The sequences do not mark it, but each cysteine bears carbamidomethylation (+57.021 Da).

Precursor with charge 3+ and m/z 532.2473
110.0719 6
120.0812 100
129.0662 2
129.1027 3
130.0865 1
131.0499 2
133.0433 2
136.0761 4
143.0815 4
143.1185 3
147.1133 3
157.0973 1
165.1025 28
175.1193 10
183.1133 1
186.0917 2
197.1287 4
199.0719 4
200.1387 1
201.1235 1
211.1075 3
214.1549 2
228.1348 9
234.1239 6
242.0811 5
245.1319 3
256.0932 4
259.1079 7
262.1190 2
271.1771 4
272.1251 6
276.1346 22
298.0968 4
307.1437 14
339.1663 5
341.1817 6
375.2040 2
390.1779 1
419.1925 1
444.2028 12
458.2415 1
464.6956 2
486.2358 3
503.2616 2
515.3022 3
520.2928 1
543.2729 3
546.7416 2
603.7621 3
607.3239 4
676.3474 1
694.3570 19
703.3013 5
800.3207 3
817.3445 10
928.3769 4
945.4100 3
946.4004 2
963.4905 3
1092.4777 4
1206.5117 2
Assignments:
ion	m/z
y1+	147.1133
y2+	307.1437
y3+	444.2028
y4+	543.2729
y5+	703.3013
y6+	817.3445
y7+	945.4100
y8+	1092.4777
y8++	546.7416
y9+	1206.5117
y9++	603.7621
b2+	276.1346
b4+	503.2616
y1-H2O+	129.1027
y1-NH3+	130.0865
y6-NH3+	800.3207
y7-NH3+	928.3769
y7-NH3++	464.6956
b2-NH3+	259.1079
b4-NH3+	486.2358
int. IN-CO	200.1387
int. IN	228.1348
int. NF-CO	234.1239
int. NF	262.1190
int. HC	298.0968
int. INF	375.2040
int. NFQ	390.1779
imm. H	110.0719
imm. F	120.0812
imm. C(cam)	133.0433
Best match: FQINFQNCVHCK, probability 99%
Formula: C69H103N21O19S2
Precursor error: +1.3 ppm
Matched intensity: 64%
Protein's organism: Paracoccus denitrificans
Observed mass: 1593.720 Da
Residues whose order the peaks leave open: F1-Q2

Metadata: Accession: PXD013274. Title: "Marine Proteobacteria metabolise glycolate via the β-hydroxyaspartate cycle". The sample derives from Paracoccus denitrificans PD1222. Sample details: strain: PD1222; material: cells; time: mid-exponential phase; extract: SDS lysate, tryptic peptides (SP3). Digestion: trypsin. Instrument used: Q Exactive.